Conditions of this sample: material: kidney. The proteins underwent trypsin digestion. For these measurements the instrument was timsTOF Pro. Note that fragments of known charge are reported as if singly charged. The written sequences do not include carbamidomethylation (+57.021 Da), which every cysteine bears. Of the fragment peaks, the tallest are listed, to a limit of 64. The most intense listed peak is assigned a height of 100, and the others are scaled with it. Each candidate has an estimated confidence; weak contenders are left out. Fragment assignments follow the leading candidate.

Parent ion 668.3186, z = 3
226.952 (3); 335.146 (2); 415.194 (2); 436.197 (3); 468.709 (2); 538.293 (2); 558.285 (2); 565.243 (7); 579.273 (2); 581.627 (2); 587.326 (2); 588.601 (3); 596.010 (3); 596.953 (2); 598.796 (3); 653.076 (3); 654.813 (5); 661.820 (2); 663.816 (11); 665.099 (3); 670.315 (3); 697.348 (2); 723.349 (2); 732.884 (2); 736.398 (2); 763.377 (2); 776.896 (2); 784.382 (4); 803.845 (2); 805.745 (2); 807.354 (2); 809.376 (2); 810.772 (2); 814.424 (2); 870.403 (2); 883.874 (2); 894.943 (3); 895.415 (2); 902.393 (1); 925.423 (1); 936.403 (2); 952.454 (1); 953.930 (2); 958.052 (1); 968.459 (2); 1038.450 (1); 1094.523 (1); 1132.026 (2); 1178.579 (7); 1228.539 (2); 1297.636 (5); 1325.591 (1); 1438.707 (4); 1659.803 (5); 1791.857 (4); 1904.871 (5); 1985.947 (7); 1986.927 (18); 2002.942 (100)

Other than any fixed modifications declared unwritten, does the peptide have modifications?
Yes, the peptide has hydroxyisobutyrylation on K4.

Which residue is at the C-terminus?
Arginine, i.e. R.

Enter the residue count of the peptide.
The peptide is 16 residues long.

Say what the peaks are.
335.146 y2, 436.197 y3, 468.709 y7++, 558.285 b4, 565.243 y4, 596.953 y14+++, 598.796 b10++, 654.813 b11-NH3++, 723.349 y12++, 784.382 b13++, 807.354 y6, 936.403 y7, 952.454 y15++, 1178.579 b10-H2O, 1228.539 y10-NH3, 1438.707 b12, 1659.803 y13, 2002.942 p

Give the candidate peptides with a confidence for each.
#1 VDEK[hydroxyisobutyryl]ISHATEELETCR, probability 0.90